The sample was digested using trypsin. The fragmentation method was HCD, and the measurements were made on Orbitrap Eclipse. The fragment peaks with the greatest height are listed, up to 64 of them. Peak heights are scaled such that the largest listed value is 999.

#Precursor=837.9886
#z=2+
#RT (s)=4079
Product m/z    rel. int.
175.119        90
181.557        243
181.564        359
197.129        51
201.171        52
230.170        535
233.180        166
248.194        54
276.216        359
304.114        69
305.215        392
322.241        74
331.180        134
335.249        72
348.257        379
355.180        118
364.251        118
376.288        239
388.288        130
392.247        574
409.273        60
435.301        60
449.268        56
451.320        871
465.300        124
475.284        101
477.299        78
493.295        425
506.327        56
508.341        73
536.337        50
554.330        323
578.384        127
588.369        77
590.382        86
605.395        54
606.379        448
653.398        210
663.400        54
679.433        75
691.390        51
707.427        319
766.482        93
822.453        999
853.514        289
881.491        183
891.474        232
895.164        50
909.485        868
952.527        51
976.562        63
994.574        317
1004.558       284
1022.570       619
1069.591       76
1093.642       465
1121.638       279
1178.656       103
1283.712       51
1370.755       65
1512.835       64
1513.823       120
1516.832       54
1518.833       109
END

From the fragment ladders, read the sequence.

The 2+ precursor ion, m/z 837.9886, has neutral mass 1673.963 Da.

The y-ion series, read from the C-terminus, with a start of 19.018 (water plus a proton):
y1 451.320: +432.302 = K(+304.21)
y2 554.330: +103.010 = C
y3 653.398: +99.068 = V
y4 766.482: +113.084 = L/I
y5 853.514: +87.032 = S
y7 1069.591: +216.077 = possibly D + T, or E + S (order not shown)
y9 1283.712: +214.121 = possibly L/I + T (order not shown)
Gap from the last y ion to MH+: 391.26 = S with the terminal +304.21

b series, reading in from the N-terminus, initial value a proton (1.007):
b1 392.247: +391.240 = S with the terminal +304.21
b2 493.295: +101.048 = T
b3 606.379: +113.084 = L/I
b4 707.427: +101.048 = T
b5 822.453: +115.026 = D
b6 909.485: +87.032 = S
b7 1022.570: +113.085 = L/I
b8 1121.638: +99.068 = V
MH+ minus water minus the last b ion: 535.32 = a gap that this step does not resolve

Peptide matched to the spectrum: (+304.21)-STLTDSLVCK(+304.21), computed mass 1673.952 Da. The steps do not tell L from I, so the letters chosen there are not shown by the ladders.

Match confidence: 99%
Interpreted peaks:
- 822.453: b5
- 451.320: y1
- 909.485: b6
- 1022.570: b7
- 392.247: b1
- 1093.642: a8
- 606.379: b3
- 493.295: b2
- 305.215: intact tag
- 554.330: y2
- 707.427: b4
- 994.574: a7
- 853.514: y5
- 1004.558: b7-H2O
- 1121.638: b8
- 891.474: b6-H2O
- 653.398: y3
- 881.491: a6
- 578.384: a3
- 465.300: a2
- 364.251: a1
- 475.284: b2-H2O
- 766.482: y4
- 588.369: b3-H2O
- 1069.591: y7
- 679.433: a4
- 304.114: internal TDS
- 1283.712: y9